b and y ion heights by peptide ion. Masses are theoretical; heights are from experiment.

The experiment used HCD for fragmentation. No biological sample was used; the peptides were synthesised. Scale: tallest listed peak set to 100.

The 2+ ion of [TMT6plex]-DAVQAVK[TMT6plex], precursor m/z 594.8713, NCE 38
345.197 : 83% b1
376.276 : 100% y1
416.234 : 57% b2
475.344 : 35% y2
515.303 : 49% b3
546.381 : 48% y3
643.361 : 48% b4
674.440 : 47% y4
714.398 : 39% b5
773.508 : 18% y5
813.467 : 29% b6
844.545 : 43% y6

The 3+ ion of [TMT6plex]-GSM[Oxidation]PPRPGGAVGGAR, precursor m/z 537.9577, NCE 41
175.119 : 44% y1
246.156 : 2% y2
287.192 : 5% b1
303.178 : 3% y3
360.199 : 9% y4
371.204 : 18% y9^2
374.224 : 22% b2
436.237 : 10% b6^2
449.254 : 2% y10^2
459.267 : 7% y5
497.781 : 6% y11^2
513.274 : 1% b8^2
521.259 : 30% b3
530.305 : 3% y6
541.784 : 3% b9^2
546.307 : 37% y12^2
577.303 : 15% b10^2
587.326 : 9% y7
619.825 : 1% y13^2
626.837 : 2% b11^2
644.347 : 21% y8
655.348 : 4% b12^2
663.341 : 1% y14^2
683.859 : 11% b13^2
719.377 : 3% b14^2
741.400 : 100% y9

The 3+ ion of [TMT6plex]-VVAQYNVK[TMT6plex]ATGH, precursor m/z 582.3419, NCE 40
156.077 : 100% y1
213.098 : 53% y2
314.146 : 16% y3
329.239 : 43% b1
385.183 : 17% y4
428.307 : 53% b2
499.344 : 60% b3
627.403 : 78% b4
680.921 : 45% b8^2
716.440 : 13% b9^2
742.441 : 21% y5
766.964 : 12% b10^2
790.466 : 22% b5
795.474 : 19% b11^2
841.509 : 8% y6
904.509 : 23% b6
1003.577 : 7% b7

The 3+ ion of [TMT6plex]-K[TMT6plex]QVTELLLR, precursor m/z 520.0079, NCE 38
175.119 : 60% y1
288.203 : 4% y2
294.218 : 11% b1^2
358.247 : 23% b2^2
401.287 : 4% y3
407.781 : 13% b3^2
458.305 : 12% b4^2
514.371 : 14% y4
522.826 : 100% b5^2
579.368 : 86% b6^2
587.428 : 3% b1
635.910 : 34% b7^2
643.414 : 7% y5
692.452 : 10% b8^2
744.461 : 16% y6
843.530 : 6% y7
971.588 : 7% y8
1044.645 : 2% b5
1157.729 : 2% b6

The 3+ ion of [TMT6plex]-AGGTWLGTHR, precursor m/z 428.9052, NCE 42
156.593 : 6% y2^2
175.119 : 89% y1
207.116 : 3% y3^2
235.627 : 2% y4^2
292.169 : 1% y5^2
301.207 : 27% b1
312.178 : 16% y2
358.229 : 27% b2
413.226 : 12% y3
415.250 : 72% b3
470.247 : 93% y4
516.298 : 100% b4
583.331 : 36% y5
702.377 : 10% b5
769.410 : 2% y6